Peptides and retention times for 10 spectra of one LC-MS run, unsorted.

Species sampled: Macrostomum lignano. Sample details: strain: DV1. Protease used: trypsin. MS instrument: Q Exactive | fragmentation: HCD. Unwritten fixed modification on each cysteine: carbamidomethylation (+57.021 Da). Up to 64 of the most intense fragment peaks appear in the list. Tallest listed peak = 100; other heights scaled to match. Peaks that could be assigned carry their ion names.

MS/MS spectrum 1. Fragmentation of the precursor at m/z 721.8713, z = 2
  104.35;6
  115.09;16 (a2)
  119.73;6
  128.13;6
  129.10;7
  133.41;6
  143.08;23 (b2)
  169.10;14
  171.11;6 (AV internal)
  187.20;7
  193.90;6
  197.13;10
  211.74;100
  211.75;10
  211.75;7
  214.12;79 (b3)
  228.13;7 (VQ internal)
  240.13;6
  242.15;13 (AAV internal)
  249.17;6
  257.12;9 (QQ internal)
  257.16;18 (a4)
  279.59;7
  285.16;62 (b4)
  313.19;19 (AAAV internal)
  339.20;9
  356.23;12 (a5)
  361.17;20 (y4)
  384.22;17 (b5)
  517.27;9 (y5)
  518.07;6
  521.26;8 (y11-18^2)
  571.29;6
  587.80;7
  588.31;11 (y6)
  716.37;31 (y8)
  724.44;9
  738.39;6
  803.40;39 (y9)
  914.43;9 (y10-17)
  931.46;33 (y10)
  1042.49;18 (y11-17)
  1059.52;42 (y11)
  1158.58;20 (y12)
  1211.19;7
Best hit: AAAAVQQSGAARPTGS (confidence 99%)
RT (min): 17.1

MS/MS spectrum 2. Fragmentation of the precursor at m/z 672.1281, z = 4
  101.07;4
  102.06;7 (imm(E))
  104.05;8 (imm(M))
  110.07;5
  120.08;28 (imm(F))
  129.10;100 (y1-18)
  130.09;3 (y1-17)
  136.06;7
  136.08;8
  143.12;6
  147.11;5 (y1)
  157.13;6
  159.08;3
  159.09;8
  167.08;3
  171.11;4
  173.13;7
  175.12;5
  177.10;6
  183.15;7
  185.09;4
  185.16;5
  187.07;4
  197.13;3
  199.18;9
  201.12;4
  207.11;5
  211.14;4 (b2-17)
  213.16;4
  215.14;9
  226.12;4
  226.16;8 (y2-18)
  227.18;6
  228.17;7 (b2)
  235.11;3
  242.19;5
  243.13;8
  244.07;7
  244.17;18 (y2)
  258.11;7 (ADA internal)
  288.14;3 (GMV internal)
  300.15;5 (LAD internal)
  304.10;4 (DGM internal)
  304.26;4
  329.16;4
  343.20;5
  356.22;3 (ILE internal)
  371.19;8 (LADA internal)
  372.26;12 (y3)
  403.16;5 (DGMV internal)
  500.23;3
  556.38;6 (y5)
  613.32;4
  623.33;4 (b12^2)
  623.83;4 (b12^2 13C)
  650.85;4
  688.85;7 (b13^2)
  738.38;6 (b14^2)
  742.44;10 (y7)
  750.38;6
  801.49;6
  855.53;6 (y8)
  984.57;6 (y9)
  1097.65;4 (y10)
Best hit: VKSFKDPSLADGMVILELADAIKPK (confidence 99%)
RT (min): 57.5

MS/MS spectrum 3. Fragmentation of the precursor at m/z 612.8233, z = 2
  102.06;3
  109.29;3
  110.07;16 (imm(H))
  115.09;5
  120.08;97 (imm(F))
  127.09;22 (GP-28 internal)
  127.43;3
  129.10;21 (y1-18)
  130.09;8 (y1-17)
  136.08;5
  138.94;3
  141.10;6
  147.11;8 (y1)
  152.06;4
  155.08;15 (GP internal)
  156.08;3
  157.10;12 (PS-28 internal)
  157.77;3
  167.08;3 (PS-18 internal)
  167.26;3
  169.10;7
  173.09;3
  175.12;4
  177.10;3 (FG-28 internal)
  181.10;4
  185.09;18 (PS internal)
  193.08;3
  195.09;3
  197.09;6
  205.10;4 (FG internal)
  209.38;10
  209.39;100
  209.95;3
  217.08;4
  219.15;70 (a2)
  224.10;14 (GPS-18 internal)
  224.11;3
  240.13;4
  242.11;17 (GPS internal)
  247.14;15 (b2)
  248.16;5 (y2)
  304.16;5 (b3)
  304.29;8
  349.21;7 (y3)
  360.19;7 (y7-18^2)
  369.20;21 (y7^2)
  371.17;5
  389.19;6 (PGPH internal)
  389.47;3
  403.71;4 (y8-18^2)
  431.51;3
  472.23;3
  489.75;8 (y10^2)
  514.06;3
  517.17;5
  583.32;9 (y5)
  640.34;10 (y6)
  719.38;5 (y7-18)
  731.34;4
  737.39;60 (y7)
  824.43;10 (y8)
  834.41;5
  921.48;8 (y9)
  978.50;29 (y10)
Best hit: VFGPSPGPHTTK (confidence 99%)
RT (min): 20.8

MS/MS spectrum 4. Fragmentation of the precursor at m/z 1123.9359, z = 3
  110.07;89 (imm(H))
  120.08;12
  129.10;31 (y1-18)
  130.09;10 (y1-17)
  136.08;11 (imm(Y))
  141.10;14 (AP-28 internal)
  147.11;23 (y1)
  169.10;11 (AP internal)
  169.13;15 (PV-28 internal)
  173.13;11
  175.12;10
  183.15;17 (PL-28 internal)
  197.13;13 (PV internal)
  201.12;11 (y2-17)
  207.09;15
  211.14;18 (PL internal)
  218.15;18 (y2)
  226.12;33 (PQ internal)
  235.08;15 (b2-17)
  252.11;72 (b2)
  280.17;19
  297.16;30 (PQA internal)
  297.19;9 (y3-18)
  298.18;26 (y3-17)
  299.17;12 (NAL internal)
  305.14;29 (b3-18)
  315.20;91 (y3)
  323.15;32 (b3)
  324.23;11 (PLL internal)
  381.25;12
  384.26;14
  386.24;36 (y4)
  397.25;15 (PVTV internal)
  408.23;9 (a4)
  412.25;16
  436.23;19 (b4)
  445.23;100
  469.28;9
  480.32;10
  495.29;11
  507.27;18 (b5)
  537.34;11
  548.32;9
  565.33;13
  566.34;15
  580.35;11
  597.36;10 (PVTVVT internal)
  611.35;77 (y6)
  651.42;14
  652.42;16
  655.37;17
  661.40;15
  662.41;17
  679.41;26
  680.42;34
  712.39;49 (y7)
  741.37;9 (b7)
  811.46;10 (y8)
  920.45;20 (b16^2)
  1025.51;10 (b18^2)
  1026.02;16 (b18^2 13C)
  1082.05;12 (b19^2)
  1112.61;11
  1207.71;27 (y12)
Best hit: HNALAYAHNYLRDSVNPLLPVTVVTPQAPAK (confidence 99%)
RT (min): 45.7

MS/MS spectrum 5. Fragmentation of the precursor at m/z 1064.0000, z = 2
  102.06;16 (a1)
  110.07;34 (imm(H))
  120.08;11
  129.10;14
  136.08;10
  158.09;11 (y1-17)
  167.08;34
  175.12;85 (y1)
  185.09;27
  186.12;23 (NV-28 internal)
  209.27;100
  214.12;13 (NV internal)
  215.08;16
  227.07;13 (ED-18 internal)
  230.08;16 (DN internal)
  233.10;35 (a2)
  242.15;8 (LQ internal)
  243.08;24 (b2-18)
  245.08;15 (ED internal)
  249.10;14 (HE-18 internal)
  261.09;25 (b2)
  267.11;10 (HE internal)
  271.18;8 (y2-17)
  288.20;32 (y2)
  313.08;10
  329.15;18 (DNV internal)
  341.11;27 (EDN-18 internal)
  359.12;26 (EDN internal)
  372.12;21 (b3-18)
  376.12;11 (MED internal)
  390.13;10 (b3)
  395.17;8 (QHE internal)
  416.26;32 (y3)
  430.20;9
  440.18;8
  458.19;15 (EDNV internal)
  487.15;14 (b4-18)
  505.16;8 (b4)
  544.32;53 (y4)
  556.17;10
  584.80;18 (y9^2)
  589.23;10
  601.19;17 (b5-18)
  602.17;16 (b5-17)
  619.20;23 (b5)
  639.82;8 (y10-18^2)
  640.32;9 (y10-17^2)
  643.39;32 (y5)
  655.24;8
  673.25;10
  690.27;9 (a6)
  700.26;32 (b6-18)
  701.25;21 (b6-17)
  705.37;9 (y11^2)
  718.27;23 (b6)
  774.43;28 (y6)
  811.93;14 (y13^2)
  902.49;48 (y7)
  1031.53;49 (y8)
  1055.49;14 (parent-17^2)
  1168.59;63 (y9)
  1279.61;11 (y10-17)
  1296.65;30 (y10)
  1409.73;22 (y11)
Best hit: EMEDNVLQHEQMVQQLR (confidence 99%)
RT (min): 36.7

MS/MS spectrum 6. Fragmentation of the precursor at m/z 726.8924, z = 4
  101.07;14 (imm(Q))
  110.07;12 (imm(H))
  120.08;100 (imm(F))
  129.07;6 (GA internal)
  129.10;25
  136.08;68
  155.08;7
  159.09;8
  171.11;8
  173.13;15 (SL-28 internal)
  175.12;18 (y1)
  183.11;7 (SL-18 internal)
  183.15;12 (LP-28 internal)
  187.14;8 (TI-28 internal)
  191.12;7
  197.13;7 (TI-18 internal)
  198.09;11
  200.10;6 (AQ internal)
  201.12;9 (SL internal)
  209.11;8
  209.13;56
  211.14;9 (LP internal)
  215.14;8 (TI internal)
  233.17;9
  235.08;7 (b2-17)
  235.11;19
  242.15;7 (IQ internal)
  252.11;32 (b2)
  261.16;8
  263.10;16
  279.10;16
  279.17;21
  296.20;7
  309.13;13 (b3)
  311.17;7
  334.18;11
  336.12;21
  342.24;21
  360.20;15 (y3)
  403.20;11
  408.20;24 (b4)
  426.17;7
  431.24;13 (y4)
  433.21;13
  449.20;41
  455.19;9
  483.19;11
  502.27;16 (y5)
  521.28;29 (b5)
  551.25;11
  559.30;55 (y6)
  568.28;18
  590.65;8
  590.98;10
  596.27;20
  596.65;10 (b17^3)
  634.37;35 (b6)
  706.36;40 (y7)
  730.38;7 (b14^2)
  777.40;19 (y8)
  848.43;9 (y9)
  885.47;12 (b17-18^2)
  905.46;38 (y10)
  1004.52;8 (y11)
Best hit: NHGVILPDANKAQTIQSLVGAAFGAAGQR (confidence 99%)
RT (min): 52.9

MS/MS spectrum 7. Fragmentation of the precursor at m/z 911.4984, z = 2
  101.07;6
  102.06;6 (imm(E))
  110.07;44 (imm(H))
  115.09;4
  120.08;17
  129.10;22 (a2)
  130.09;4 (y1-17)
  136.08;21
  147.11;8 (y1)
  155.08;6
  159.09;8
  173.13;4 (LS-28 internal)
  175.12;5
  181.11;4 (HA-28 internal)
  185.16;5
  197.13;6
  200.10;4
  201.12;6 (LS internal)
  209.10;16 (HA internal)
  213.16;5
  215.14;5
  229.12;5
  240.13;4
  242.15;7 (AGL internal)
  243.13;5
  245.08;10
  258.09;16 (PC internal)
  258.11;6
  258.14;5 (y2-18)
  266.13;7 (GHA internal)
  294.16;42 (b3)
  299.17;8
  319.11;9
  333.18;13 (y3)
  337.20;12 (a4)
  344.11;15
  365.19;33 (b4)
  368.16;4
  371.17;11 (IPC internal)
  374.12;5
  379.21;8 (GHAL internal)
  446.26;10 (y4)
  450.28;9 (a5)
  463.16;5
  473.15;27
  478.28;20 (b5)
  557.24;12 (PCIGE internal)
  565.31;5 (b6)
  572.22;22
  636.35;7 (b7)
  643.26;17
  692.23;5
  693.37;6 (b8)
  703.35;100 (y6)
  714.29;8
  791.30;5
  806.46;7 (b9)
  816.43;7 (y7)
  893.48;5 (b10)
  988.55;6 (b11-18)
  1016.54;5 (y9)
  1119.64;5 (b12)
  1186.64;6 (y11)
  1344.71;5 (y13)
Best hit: VGHALSAGLSLIPCIGEK (confidence 99%)
RT (min): 46.8

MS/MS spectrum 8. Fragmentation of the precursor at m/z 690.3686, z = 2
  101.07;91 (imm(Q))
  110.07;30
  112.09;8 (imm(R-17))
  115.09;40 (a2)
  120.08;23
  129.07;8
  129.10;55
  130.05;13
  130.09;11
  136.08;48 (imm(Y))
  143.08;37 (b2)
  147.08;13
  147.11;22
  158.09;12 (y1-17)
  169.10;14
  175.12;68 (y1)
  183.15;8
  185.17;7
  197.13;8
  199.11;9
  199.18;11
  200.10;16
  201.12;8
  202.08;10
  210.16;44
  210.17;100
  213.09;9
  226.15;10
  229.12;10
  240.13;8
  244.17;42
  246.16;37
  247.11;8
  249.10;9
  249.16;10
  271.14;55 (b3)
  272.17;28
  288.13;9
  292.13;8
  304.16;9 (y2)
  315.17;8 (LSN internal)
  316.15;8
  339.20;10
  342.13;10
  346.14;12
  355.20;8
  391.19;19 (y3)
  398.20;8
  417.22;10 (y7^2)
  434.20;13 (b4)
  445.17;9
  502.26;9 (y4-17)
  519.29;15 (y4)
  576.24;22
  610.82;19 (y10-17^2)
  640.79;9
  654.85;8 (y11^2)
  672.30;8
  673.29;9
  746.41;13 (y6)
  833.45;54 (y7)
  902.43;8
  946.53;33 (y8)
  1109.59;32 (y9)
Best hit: AAQYLSNLKSER (confidence 99%)
RT (min): 25.8

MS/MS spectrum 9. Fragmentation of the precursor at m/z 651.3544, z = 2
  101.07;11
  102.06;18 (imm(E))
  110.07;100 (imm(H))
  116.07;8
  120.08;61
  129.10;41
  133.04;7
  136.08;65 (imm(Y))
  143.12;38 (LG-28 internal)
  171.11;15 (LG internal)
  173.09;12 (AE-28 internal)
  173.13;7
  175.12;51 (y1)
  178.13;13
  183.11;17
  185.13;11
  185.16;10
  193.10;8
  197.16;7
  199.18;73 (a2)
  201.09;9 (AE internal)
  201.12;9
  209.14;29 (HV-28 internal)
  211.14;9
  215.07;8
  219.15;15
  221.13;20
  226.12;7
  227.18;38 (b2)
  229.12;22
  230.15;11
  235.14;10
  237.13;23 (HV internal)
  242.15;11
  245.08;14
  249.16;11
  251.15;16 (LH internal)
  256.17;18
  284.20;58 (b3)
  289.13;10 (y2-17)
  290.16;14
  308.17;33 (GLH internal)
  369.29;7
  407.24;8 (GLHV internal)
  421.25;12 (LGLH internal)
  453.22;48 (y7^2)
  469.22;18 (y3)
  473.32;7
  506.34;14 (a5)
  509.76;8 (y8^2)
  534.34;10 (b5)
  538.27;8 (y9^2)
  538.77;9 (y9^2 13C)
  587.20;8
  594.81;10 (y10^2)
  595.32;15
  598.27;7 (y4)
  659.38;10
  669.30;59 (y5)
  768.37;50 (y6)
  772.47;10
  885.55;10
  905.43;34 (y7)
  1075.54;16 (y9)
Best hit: ILGLHVAEYMR (confidence 99%)
RT (min): 40.5

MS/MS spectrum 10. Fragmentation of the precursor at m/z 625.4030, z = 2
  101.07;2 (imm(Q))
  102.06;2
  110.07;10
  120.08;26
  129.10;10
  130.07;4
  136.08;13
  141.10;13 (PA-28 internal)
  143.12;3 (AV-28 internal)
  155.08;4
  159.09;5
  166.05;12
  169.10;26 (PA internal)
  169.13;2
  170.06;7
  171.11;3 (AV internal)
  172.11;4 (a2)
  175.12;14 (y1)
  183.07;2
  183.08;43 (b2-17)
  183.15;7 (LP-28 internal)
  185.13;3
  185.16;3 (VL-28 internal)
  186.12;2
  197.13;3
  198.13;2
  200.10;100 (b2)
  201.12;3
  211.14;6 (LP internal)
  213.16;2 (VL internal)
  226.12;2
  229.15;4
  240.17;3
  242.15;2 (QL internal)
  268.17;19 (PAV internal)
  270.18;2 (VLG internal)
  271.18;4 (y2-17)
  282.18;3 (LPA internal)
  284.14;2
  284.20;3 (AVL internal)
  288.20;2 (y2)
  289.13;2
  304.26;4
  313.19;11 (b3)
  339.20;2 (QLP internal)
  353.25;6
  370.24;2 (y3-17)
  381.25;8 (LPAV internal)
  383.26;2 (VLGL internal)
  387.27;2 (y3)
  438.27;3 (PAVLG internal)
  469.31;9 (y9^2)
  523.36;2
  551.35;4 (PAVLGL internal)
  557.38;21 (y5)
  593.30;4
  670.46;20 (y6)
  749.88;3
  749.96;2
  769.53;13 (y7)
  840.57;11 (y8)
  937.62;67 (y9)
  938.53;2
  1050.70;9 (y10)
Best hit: AQLPAVLGLVIR (confidence 99%)
RT (min): 56.7